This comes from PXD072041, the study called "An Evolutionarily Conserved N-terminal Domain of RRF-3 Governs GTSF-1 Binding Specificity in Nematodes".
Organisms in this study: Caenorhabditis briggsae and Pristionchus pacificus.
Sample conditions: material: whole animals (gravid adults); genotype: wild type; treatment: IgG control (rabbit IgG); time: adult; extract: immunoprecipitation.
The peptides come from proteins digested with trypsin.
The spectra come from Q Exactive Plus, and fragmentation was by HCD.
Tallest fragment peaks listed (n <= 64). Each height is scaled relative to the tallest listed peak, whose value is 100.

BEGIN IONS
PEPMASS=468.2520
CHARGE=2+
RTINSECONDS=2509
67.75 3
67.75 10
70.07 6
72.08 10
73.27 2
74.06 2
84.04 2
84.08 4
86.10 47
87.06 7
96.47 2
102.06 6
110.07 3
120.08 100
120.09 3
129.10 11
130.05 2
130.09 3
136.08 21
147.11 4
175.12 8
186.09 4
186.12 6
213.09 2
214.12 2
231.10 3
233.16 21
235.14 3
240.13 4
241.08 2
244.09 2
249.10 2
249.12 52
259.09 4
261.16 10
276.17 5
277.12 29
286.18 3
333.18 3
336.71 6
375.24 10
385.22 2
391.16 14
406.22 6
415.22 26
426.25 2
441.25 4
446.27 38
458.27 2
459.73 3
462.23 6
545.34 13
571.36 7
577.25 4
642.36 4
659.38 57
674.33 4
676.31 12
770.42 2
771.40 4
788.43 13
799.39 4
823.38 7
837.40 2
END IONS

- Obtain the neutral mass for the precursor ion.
  The neutral mass is 934.489 Da, from (m/z − 1.00728) × 2.

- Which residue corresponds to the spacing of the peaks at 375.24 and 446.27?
  The gap is 71.03, which matches alanine (A), residue mass 71.04.

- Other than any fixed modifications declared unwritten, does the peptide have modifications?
  No, there is none to report.

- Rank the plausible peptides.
  * FENVAVTR 99%

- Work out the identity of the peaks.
  72.08: Imm-V; 74.06: Imm-T; 84.04: Imm-E-H2O; 87.06: Imm-N; 102.06: Imm-E; 120.08: Imm-F; 175.12: y1; 186.12: int NV-CO; 214.12: int NV; 244.09: int EN; 249.12: a2; 276.17: y2; 277.12: b2; 375.24: y3; 391.16: b3; 446.27: y4; 459.73: parent-NH3^2; 545.34: y5; 642.36: y6-NH3; 659.38: y6; 770.42: y7-H2O; 771.40: y7-NH3; 788.43: y7

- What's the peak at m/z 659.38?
  Ion: y6. m/z: 659.38. Corresponds to the last 6 residues (NVAVTR), charge 1+.

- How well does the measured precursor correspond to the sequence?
  Taking 468.2509 as the calculated m/z, the error equals +2.4 ppm.

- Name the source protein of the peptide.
  Gst-8 (WBGene00099365, A0A454Y0H5, Pristionchus pacificus), residues 29 to 36.